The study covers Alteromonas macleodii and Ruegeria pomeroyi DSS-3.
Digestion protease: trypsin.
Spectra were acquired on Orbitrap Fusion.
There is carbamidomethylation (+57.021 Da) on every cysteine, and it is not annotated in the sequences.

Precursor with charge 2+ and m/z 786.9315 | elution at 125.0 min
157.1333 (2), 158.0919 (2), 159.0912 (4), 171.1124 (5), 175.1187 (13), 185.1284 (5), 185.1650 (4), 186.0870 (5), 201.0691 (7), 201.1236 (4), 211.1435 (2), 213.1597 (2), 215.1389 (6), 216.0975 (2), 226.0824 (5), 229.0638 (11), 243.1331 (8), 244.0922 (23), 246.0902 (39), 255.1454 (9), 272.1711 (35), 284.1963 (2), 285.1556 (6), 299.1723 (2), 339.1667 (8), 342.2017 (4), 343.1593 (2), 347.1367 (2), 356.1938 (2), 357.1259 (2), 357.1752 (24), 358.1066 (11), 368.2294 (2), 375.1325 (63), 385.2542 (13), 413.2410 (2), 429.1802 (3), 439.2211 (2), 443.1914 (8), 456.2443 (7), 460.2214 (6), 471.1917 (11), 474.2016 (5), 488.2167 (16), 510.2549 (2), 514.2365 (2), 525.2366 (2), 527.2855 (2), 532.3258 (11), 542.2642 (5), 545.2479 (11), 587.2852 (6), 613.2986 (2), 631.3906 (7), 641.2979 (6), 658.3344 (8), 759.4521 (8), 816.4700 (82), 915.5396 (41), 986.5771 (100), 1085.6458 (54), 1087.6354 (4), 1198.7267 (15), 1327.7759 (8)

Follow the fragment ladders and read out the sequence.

Precursor m/z = 786.9315, charge = 2+, neutral mass = 1571.848 Da.

y ladder, starting at 19.018 for water plus a proton, read from the C-terminus:
y1 175.1187: +156.1009 = R
y2 272.1711: +97.0524 = P
y3 385.2542: +113.0831 = L/I
y4 532.3258: +147.0716 = F
y5 631.3906: +99.0648 = V
y6 759.4521: +128.0615 = Q
y7 816.4700: +57.0179 = G
y8 915.5396: +99.0696 = V
y9 986.5771: +71.0375 = A
y10 1085.6458: +99.0687 = V
y11 1198.7267: +113.0809 = L/I
y12 1327.7759: +129.0492 = E
Intact peptide (MH+) less the final y ion: 245.08 = a mass that would fit M + N

b series, N-terminal end first, starting from the mass of a proton (1.007):
b2 246.0902: +245.0829 = a mass that would fit M + N
b3 375.1325: +129.0423 = E
b4 488.2167: +113.0842 = L/I
b5 587.2852: +99.0685 = V

So far the sequence reads <gap 245.0829>ELVAVGQVFLPR, with masses in place of the unread parts. I and L are not distinguished.

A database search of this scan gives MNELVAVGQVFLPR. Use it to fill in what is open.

MN weighs 245.083, for the gap of 245.0829.
Total: 1571.849 Da calculated, 1571.848 Da from the precursor.

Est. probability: 99%
Peak annotations: 986.5771 is y9, 816.4700 is y7, 375.1325 is b3, 1085.6458 is y10, 915.5396 is y8, 246.0902 is b2, 272.1711 is y2, 357.1752 is NEL internal, 244.0922 is NE internal, 488.2167 is b4, 1198.7267 is y11, 385.2542 is y3, 175.1187 is y1, 471.1917 is b4-NH3, 229.0638 is b2-NH3, 358.1066 is b3-NH3, 532.3258 is y4, 255.1454 is y2-NH3, 759.4521 is y6, 243.1331 is EL internal, 339.1667 is NEL-H2O internal, 1327.7759 is y12, 456.2443 is NELV internal, 631.3906 is y5, 460.2214 is a4, 285.1556 is VGQ internal, 641.2979 is b6-NH3, 587.2852 is b5, 215.1389 is EL-CO internal, 171.1124 is VA internal, 186.0870 is GQ internal, 226.0824 is NE-H2O internal, 342.2017 is ELV internal, 185.1650 is LV-CO internal, 216.0975 is NE-CO internal, 284.1963 is LVA internal, 211.1435 is LP internal, 413.2410 is ELVA internal, 213.1597 is LV internal, 158.0919 is y1-NH3, 368.2294 is y3-NH3, 356.1938 is AVGQ internal, 347.1367 is a3, 357.1259 is b3-H2O